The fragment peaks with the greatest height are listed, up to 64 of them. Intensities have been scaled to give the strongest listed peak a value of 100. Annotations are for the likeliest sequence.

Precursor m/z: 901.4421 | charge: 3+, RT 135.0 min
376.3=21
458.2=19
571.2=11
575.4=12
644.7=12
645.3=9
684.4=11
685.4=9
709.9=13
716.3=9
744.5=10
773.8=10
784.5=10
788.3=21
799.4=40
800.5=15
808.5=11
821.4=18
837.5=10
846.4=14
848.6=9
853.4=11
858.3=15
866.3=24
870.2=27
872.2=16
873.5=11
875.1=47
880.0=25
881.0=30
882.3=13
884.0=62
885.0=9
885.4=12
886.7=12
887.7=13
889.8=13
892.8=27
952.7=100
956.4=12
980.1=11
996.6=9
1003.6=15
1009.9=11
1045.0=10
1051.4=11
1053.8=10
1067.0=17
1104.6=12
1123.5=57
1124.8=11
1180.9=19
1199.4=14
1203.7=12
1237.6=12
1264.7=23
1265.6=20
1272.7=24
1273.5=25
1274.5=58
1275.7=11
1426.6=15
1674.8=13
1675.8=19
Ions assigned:
* 644.7 = y10++
* 773.8 = y12++
* 1674.8 = y13+
* 866.3 = y14++
* 952.7 = y16++
* 1009.9 = y17++
* 1123.5 = y19++
* 1180.9 = y20++
* 458.2 = b2+
* 684.4 = b4+
* 799.4 = b5+
* 1053.8 = b17++
* 1199.4 = b19++
* 1264.7 = b20++
* 980.1 = b16-H2O++
* 571.2 = b3+ or y9++
* 800.5 = b5+ iso1
Rank 1: (+229.16)-LDILDTAGQEEFGAMREQYMR
Match probability: 99%
Modified residues: a TMT 6/10/11-plex tag on the N-terminus
Elemental formula: C113[13C]4H185N30[15N]O38S2
Monoisotopic mass: 2701.3043 Da
Precursor error: +0.1 ppm
Intensity explained: 33%
Bond coverage: 11 of 20
Residues the ladder does not order: T6-A7, F12-E17, Q18-Y19

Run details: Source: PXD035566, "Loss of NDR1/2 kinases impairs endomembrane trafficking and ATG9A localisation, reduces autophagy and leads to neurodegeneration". Origin (species): Mus musculus. Recorded for this sample: strain: C57BL/6J background; material: hippocampus; time: postnatal day 20; extract: total proteome (phospho-enrichment flow-through), high-pH reversed-phase fraction; tmt mix: 5 control and 5 Ndr1/2 double knockout hippocampi; fraction: high-pH fraction 4. Digested with trypsin. Setup: Orbitrap Eclipse, CID. Fragment masses are of low resolution, good to about 0.5 m/z.